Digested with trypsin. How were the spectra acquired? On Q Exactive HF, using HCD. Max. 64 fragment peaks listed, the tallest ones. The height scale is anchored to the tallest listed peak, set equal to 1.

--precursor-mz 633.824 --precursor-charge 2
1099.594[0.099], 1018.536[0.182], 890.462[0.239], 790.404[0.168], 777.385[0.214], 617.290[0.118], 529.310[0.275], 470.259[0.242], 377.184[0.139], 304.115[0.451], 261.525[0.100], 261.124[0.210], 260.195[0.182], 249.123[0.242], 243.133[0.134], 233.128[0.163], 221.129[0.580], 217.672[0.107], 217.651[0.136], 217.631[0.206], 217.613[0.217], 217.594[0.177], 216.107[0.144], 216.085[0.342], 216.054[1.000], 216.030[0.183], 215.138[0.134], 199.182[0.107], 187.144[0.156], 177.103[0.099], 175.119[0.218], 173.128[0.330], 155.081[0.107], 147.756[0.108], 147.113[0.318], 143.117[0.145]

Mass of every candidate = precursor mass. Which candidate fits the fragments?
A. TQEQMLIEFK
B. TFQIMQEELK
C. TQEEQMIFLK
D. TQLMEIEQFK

TFQIMQEELK, candidate B.

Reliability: secure, 99%
Peak labels: 147.113 y1, 221.129 a2, 249.123 b2, 260.195 y2, 377.184 b3, 777.385 y6, 890.462 y7, 1018.536 y8